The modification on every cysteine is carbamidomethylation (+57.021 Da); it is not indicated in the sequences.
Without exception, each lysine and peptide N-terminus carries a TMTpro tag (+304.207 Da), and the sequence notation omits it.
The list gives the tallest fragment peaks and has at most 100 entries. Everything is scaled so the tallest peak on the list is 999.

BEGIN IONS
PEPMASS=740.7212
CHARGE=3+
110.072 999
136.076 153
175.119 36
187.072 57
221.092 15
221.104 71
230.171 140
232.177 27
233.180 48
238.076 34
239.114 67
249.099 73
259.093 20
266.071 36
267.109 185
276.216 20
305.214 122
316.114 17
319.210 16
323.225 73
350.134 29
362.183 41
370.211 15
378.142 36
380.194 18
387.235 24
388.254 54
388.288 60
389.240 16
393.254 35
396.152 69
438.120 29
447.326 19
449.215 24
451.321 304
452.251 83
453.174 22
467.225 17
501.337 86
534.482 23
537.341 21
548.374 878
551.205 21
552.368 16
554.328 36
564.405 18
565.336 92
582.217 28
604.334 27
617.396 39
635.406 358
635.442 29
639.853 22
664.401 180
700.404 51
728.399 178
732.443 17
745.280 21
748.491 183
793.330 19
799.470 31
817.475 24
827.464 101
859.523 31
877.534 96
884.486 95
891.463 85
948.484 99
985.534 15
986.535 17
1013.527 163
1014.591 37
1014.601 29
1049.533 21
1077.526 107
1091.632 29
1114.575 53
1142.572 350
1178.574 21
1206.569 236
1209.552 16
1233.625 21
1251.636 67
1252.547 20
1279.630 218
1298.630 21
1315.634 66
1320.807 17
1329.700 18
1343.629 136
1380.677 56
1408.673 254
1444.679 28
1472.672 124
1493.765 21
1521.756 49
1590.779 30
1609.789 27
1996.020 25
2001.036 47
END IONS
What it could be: {"M(+15.99)LYYGEEHELSPK": 0.99}
Formula: C88[13C]14H156N18[15N]4O30S
Calculated monoisotopic mass: 2219.1430 Da
Error: -0.5 ppm
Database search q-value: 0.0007
Order taken from the database: none
Peak annotations: H immonium = 110.072 | Y immonium = 136.076 | internal-GE = 187.072 | internal-YG = 221.092 | internal-EH-CO = 239.114 | internal-EH-H2O = 249.099 | internal-EE = 259.093 | internal-EH = 267.109 | cleaved tag = 305.214 | internal-GEE = 316.114 | internal-YGE = 350.134 | internal-HEL-H2O = 362.183 | internal-EEH-H2O = 378.142 | internal-HEL = 380.194 | internal-EEH = 396.152 | y1 = 451.321 | b1 = 452.251 | internal-GEEH = 453.174 | internal-HELS = 467.225 | b2-CH4SO = 501.337 | a2 = 537.341 | y2 = 548.374 | b2 = 565.336 | y3-H2O = 617.396 | y3 = 635.406 | b3-CH4SO = 664.401 | a3 = 700.404 | b3 = 728.399 | y4 = 748.491 | b4-CH4SO = 827.464 | y5-H2O = 859.523 | y5 = 877.534 | b5-CH4SO = 884.486 | b4 = 891.463 | b5 = 948.484 | b6-CH4SO = 1013.527 | y6 = 1014.591 | a6 = 1049.533 | b6 = 1077.526 | b7-CH4SO = 1142.572 | a7 = 1178.574 | b7 = 1206.569 | b8-CH4SO = 1279.630 | a8 = 1315.634 | y9 = 1329.700 | b8 = 1343.629 | b9-CH4SO = 1408.673 | a9 = 1444.679 | b9 = 1472.672 | b10-CH4SO = 1521.756

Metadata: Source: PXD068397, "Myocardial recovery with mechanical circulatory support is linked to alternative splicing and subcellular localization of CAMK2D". The analysed material came from Homo sapiens. Digest: trypsin. These spectra were measured on Q Exactive HF-X. Peaks come from MaxQuant's processed lists, in which most multiply charged fragments are given as 1+.